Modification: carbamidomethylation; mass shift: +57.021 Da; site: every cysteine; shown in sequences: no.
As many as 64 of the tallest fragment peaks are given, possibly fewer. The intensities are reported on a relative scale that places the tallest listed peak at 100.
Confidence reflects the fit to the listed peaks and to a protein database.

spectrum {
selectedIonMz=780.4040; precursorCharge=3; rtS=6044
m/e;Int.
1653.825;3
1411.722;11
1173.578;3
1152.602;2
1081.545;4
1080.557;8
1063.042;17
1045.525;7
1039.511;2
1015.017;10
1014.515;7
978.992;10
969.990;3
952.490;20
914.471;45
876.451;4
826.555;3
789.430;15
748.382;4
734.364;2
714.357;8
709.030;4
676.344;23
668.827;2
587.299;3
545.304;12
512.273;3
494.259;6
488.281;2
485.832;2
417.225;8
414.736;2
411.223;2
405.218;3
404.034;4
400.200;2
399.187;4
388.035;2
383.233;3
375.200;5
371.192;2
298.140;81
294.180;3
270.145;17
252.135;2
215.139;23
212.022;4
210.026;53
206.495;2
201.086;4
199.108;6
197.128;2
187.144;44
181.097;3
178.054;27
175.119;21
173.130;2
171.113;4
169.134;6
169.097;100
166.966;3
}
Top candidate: LTPAEPYRPPHQYLMGLAER (prob. 0.99)
Matched intensity: 78% | Cleavages seen: 13 of 19 | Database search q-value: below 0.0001 | Measured neutral mass: 2338.190 Da | Order not shown by the fragments: L1-T2, P6-R8, P9-H11, A18-E19
Fragment ions: int. PA = 169.097; int. GL = 171.113; y1 = 175.119; int. TP-H2O = 181.097; a2 = 187.144; b2-H2O = 197.128; int. TP = 199.108; int. AE = 201.086; b2 = 215.139; int. TPA-H2O = 252.135; int. TPA = 270.145; b3-H2O = 294.180; int. PAE = 298.140; int. GLAE = 371.192; y3 = 375.200; b4 = 383.233; int. TPAE = 399.187; int. PYR = 417.225; y4 = 488.281; b5-H2O = 494.259; b5 = 512.273; y5 = 545.304; y6 = 676.344; y18^3+ = 709.030; int. PAEPYR = 714.357; y7 = 789.430; y15^2+ = 914.471; y8 = 952.490; y16-H2O^2+ = 969.990; y16^2+ = 978.992; y17^2+ = 1014.515; y17^2+ isotope = 1015.017; y18^2+ = 1063.042; y9 = 1080.557; y12 = 1411.722

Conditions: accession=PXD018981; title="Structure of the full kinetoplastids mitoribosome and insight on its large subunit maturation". The study's record names Leishmania tarentolae and Trypanosoma cruzi cruzi. Proteins were subjected to digestion with trypsin. Instrument = Q Exactive; fragmentation = HCD.